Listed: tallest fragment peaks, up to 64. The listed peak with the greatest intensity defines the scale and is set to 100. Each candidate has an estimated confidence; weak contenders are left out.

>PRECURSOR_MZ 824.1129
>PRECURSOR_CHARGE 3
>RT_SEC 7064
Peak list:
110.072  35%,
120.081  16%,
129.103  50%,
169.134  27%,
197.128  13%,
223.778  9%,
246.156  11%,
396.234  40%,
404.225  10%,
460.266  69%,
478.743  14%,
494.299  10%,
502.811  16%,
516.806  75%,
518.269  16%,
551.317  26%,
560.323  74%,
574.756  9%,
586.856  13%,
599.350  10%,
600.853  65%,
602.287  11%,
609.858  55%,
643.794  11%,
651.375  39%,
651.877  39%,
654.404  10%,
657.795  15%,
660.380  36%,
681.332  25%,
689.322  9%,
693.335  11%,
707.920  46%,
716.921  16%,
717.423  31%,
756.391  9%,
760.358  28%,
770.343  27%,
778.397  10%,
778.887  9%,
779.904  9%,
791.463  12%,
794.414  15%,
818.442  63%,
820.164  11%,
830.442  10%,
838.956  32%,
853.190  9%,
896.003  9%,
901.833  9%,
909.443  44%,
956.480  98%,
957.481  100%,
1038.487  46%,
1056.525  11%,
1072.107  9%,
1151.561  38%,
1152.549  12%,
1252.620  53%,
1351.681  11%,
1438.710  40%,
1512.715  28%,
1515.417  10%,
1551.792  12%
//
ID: RGKNVVHQLSVTLEDLYNGATR (very strong, 99%)
Mods: none; Chemical formula: C106H176N34O34; Calculated monoisotopic mass: 2469.3088 Da; Protein: DnaJ homolog subfamily A member 1 (DNAJA1, P31689); Residues: 103-124; Taxon: Homo sapiens; Measured neutral mass: 2469.317 Da; Residues the ladder does not order: R1-V6, G19-R22
Identified fragments: 110.072 = H immonium, 396.234 = b7^2, 404.225 = y4, 460.266 = b8^2, 516.806 = b9^2, 518.269 = y5, 551.317 = b10-H2O^2, 560.323 = b10^2, 600.853 = b11-H2O^2, 609.858 = b11^2, 651.375 = b12-H2O^2, 651.877 = b12-H2O^2 M+1, 654.404 = b6, 660.380 = b12^2, 681.332 = y6, 707.920 = b13-H2O^2, 716.921 = b13^2, 791.463 = b7, 794.414 = y7, 818.442 = p-NH3^3, 830.442 = b15-NH3^2, 838.956 = b15^2, 909.443 = y8, 1038.487 = y9, 1151.561 = y10, 1252.620 = y11, 1351.681 = y12, 1438.710 = y13, 1551.792 = y14

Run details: This sample is of Homo sapiens origin. The sample: strain: K562; material: cytoplasmic fraction; extract: total protein; method: nanoLC-MS/MS Q Exactive Plus, data-dependent; fraction: unfractionated. Enzyme: trypsin. Peptide fragmentation: HCD.